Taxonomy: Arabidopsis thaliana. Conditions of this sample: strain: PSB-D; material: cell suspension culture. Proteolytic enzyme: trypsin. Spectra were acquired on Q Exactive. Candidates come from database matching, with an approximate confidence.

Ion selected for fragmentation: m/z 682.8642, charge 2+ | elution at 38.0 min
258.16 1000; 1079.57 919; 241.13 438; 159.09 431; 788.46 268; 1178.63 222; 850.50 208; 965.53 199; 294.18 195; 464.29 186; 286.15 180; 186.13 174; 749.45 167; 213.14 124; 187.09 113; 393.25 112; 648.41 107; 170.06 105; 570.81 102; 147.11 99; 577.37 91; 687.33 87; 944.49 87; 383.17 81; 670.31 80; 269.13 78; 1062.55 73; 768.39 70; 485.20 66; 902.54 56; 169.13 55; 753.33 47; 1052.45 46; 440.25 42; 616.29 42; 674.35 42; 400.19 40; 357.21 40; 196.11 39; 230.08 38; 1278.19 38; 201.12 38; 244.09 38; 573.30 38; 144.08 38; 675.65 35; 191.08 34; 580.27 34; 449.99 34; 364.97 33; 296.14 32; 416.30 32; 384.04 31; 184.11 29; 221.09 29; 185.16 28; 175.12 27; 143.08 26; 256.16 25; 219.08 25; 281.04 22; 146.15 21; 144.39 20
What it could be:
1. WVNDTTALAVFK, probability 99%
Mods: none
Elemental formula: C64H97N15O18
Share of listed intensity explained: 61%
Cleavages seen: 11 of 11
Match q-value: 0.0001
Explained peaks: 147.11 = y1+; 294.18 = y2+; 393.25 = y3+; 464.29 = y4+; 577.37 = y5+; 648.41 = y6+; 749.45 = y7+; 850.50 = y8+; 965.53 = y9+; 1079.57 = y10+; 1178.63 = y11+; 286.15 = b2+; 400.19 = b3+; 1062.55 = y10-NH3+; 383.17 = b3-NH3+; 258.16 = a2+; 674.35 = precursor-NH3++; 230.08 = int. ND; 256.16 = int. ALA; 357.21 = int. TALA; 159.09 = immonium W